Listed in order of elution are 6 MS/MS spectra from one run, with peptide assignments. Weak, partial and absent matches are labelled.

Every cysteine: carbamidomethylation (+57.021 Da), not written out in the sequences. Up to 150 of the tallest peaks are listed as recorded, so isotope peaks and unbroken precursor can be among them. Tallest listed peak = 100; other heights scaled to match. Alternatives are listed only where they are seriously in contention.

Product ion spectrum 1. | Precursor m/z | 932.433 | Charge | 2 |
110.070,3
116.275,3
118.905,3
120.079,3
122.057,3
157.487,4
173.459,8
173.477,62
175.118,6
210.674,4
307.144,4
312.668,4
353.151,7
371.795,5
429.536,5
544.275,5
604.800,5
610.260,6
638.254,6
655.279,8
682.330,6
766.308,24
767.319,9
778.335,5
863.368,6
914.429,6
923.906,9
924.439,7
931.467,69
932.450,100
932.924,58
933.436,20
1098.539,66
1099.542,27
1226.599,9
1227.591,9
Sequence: SYYSHQPDATGLNASPR
Certainty: very likely
PTMs: none
Marked peaks:
175.118,y1
544.275,y5
1098.539,y11
1226.599,y12
682.330,y13++
638.254,b5
766.308,b6
863.368,b7
604.800,y12-H2O++
610.260,a5
923.906,precursor-NH3++
353.151,SHQ internal
110.070,immonium H
1099.542,y11 13C

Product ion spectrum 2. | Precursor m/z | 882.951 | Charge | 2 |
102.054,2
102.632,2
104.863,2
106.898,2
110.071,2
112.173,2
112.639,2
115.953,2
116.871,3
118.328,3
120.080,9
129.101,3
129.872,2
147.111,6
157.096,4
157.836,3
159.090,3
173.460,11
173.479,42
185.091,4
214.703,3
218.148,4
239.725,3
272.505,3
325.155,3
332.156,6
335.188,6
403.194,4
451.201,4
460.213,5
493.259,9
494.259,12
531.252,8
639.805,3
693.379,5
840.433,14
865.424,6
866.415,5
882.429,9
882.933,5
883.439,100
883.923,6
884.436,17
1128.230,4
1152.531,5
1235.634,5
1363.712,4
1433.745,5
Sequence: SPFAQSVQNAGLAPSYK
Certainty: very likely
PTMs: none
Marked peaks:
147.111,y1
494.259,y4
1433.745,y14
185.091,b2
332.156,b3
403.194,b4
531.252,b5
129.101,y1-H2O
157.096,a2
120.080,immonium F

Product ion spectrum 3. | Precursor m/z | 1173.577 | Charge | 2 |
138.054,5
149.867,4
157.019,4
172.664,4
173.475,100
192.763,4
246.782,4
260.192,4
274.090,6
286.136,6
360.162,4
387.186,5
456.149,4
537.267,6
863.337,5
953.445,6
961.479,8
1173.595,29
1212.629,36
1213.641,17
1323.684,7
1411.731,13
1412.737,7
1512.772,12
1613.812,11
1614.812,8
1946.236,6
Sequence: GEVTCSVTTAQPLDEANLAELK
Certainty: very likely
PTMs: only the fixed ones
Marked peaks:
260.192,y2
1212.629,y11
1411.731,y13
1512.772,y14
1613.812,y15
286.136,b3
387.186,b4
1323.684,y12-NH3
1213.641,y11 13C
1412.737,y13 13C
1614.812,y15 13C

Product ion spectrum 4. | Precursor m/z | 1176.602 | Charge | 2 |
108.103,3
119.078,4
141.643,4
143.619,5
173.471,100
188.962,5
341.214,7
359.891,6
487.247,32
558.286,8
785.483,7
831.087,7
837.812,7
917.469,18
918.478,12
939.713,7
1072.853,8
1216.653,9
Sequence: NLLSDTEYTVTVVPVYAPGEGK
Certainty: toss-up
Marked peaks:
487.247,y5
558.286,y6
917.469,y9
1216.653,y12
341.214,b3
918.478,y9 13C

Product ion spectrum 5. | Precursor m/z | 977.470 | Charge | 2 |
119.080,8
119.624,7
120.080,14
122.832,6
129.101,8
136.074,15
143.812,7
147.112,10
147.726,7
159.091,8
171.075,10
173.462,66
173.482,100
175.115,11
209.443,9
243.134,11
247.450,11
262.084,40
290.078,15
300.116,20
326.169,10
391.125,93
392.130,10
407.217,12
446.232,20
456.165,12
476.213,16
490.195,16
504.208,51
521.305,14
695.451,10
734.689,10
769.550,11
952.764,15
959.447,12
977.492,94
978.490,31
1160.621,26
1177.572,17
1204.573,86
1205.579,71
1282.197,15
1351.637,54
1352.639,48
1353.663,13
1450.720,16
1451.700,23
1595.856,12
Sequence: TCEIVFPDQDDLLNFK
Certainty: very likely
PTMs: only the fixed ones
Marked peaks:
147.112,y1
521.305,y4
1204.573,y10
1351.637,y11
1450.720,y12
262.084,b2
391.125,b3
504.208,b4
129.101,y1-H2O
476.213,a4
120.080,immonium F
392.130,b3 13C
1205.579,y10 13C
1352.639,y11 13C

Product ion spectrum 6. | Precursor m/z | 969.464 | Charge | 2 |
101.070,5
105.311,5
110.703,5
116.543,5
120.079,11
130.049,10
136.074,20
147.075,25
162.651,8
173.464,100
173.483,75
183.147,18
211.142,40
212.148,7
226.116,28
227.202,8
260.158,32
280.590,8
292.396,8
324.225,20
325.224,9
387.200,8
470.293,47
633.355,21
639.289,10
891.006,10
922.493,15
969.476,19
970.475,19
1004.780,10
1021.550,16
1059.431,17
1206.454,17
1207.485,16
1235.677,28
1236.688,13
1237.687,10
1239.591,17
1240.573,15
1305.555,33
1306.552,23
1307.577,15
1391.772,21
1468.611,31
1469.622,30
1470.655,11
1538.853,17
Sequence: SCQNLGHFDFVYPLLQ
Certainty: very likely
PTMs: only the fixed ones
Marked peaks:
147.075,y1
260.158,y2
470.293,y4
633.355,y5
1305.555,b11
1468.611,b12
130.049,y1-NH3
324.225,PLL internal
101.070,immonium Q
120.079,immonium F
136.074,immonium Y
1306.552,b11 13C
1469.622,b12 13C

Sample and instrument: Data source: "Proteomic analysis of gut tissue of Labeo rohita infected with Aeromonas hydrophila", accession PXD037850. Biological source: Labeo rohita. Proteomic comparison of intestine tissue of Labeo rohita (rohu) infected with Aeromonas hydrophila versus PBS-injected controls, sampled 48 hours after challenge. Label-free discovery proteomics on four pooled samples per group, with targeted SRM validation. Sample conditions: material: intestine tissue; treatment: vehicle (PBS injection); time: 48 hours post infection. Digest: trypsin. Tandem mass spectra were obtained on Orbitrap Fusion by means of HCD fragmentation.